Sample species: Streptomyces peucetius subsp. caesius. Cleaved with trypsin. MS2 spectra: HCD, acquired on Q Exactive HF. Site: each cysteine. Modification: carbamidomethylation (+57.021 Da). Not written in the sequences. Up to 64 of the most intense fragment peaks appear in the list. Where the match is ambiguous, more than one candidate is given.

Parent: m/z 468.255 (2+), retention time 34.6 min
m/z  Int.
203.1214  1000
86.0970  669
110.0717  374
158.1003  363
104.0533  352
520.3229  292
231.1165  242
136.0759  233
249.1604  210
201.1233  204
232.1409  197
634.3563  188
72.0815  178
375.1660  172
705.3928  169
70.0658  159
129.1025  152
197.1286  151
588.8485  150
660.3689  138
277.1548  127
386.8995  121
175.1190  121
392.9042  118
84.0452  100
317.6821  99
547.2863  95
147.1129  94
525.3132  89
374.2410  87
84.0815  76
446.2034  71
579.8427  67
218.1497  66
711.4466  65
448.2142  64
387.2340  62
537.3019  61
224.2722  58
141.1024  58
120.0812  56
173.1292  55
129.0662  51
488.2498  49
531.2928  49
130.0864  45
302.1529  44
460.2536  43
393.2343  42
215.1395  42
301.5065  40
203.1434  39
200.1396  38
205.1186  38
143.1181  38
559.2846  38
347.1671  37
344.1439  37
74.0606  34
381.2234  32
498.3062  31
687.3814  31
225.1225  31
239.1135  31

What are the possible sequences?
  MVAPYNIK (99%)

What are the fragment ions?
y1 147.1129; y3 374.2410; y4 537.3019; y5 634.3563; y5(2+) 317.6821; y6 705.3928; b2 231.1165; b3 302.1529; y1-H2O 129.1025; y1-NH3 130.0864; a2 203.1214; int(PYN) 375.1660; int(APYN) 446.2034; int(PYNI) 488.2498; P immonium 70.0658; V immonium 72.0815; K-NH3 immonium 84.0815; L/I immonium 86.0970; M immonium 104.0533; Y immonium 136.0759

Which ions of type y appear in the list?
y1, y3, y4, y5 and y6.

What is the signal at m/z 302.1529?
m/z 302.1529, ion b3, the first 3 residues (MVA), charge 1+.

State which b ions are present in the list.
b2 and b3.

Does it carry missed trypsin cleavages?
Missed sites: 0.